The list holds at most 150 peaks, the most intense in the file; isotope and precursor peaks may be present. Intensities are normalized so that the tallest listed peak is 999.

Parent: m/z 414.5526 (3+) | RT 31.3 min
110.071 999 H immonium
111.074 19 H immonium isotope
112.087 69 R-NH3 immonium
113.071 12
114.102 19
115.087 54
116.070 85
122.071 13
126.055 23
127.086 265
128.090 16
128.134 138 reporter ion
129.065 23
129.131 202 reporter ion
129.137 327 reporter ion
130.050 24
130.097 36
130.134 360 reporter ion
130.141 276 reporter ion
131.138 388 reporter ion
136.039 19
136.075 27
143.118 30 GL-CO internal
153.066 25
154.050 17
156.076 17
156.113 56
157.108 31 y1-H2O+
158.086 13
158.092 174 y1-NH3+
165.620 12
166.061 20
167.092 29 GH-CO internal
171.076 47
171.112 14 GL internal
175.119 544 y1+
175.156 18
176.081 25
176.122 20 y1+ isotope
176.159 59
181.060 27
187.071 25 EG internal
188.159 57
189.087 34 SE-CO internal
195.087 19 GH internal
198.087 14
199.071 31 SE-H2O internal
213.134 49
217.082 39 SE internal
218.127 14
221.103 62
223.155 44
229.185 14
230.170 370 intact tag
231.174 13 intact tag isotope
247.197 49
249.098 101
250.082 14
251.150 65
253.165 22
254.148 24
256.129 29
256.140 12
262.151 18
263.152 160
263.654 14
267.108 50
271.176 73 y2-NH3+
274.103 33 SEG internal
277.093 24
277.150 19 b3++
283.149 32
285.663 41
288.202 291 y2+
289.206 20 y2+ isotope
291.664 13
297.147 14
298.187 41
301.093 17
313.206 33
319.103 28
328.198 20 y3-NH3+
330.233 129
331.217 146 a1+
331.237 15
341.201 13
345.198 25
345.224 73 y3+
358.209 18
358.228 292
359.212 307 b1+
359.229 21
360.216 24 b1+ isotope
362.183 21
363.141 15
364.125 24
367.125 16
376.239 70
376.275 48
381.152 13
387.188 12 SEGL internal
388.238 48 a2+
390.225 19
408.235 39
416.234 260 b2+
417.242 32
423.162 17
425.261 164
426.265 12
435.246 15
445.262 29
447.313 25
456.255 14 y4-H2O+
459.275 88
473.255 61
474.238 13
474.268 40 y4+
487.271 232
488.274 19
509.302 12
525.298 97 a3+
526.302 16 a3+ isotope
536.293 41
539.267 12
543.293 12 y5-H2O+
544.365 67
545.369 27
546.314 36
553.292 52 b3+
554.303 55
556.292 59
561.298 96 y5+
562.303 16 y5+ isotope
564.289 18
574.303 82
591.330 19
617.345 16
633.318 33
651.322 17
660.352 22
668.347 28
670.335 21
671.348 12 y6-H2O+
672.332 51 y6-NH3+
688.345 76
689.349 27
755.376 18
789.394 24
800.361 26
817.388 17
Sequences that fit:
- (tmt)-EGHQSEGLR (firm)
Modified residues: a TMT 6/10/11-plex tag on the N-terminus | Elemental formula: C48[13C]4H85N16[15N]O18 | Calculated monoisotopic mass: 1240.6363 Da | Error: -0.3 ppm | Bond coverage: 8 of 8 | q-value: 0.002 | Observed mass: 1240.636 Da

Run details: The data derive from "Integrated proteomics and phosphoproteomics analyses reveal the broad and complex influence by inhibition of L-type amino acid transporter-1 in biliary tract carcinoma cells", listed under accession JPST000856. Taxon: Homo sapiens. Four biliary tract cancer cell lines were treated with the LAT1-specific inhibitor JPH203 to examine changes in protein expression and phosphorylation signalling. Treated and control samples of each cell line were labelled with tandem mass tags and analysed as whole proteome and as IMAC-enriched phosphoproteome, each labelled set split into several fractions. Sample conditions: strain: KKU-100; material: biliary tract cancer cells; extract: whole proteome. Digestion enzyme: trypsin. For these measurements the instrument was Q Exactive.